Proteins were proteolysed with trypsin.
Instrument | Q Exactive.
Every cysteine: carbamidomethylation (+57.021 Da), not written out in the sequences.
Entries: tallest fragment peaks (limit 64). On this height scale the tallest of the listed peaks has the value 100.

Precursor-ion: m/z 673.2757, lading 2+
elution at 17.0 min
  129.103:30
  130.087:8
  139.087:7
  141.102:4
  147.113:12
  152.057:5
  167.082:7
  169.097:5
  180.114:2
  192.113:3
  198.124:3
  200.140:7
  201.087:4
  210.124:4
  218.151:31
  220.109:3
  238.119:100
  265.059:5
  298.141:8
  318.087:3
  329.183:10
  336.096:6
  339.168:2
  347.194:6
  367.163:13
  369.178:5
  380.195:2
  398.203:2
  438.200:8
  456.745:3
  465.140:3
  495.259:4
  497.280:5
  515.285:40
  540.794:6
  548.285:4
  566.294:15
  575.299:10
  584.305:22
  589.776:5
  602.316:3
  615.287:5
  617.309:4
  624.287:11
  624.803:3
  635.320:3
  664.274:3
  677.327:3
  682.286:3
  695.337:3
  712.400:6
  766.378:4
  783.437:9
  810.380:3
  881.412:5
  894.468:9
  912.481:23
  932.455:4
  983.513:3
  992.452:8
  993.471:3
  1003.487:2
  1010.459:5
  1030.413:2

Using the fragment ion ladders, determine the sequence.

The 2+ precursor at m/z 673.2757 corresponds to a neutral mass of 1344.537 Da.

y-ion ladder, read starting at the C-terminus, from H2O plus a proton (19.018):
y1 147.113: +128.095 = K
y2 218.151: +71.038 = A
y3 347.194: +129.043 = E
y5 515.285: +168.091 = perhaps A + P (order unknown)
y6 682.286: +167.001 = S(+79.97)
y7 810.380: +128.094 = K
y8 881.412: +71.032 = A
y9 1010.459: +129.047 = E
What is left from the last y ion to MH+: 335.09 = residues not identified by this step

Start at 1.007 (a proton) and follow the b series from the N-terminus:
b? 265.059: +264.052 = residues not identified by this step
b? 336.096: +71.037 = A
b? 465.140: +129.044 = E
b? 664.274: +199.134 = perhaps A + K (order unknown)

So far the sequence reads {264.052}AEAKS(+79.97){168.091}EAK, with masses in place of the unread parts.

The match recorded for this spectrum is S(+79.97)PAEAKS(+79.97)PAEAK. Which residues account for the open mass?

Gap 264.052 -> S(+79.97)P (264.051)
Gap 168.091 -> PA (168.090)
Calculated mass 1344.536 Da; observed 1344.537 Da.

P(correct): 0.99
Interpreted peaks: y1+ = 147.113, y2+ = 218.151, y3+ = 347.194, y5+ = 515.285, y6+ = 682.286, y7+ = 810.380, y8+ = 881.412, y9+ = 1010.459, y11++ = 589.776, b2+ = 265.059, b3+ = 336.096, b4+ = 465.140, b6+ = 664.274, y1-H2O+ = 129.103, y1-NH3+ = 130.087, y2-H2O+ = 200.140, y3-H2O+ = 329.183, y5-H2O+ = 497.280, y6-H3PO4+ = 584.305, y7-H3PO4+ = 712.400, y8-H3PO4+ = 783.437, y9-H3PO4+ = 912.481, y9-H2O+ = 992.452, y9-H3PO4++ = 456.745, y10-H3PO4+ = 983.513, y11-H3PO4++ = 540.794, b2-H3PO4+ = 167.082, b3-H3PO4+ = 238.119, b3-H2O+ = 318.087, b4-H3PO4+ = 367.163, b5-H3PO4+ = 438.200, b6-H3PO4+ = 566.294, p-H3PO4++ = 624.287, int PA-CO = 141.102, int PA = 169.097, int AE = 201.087, int PAE = 298.141, int PAEA = 369.178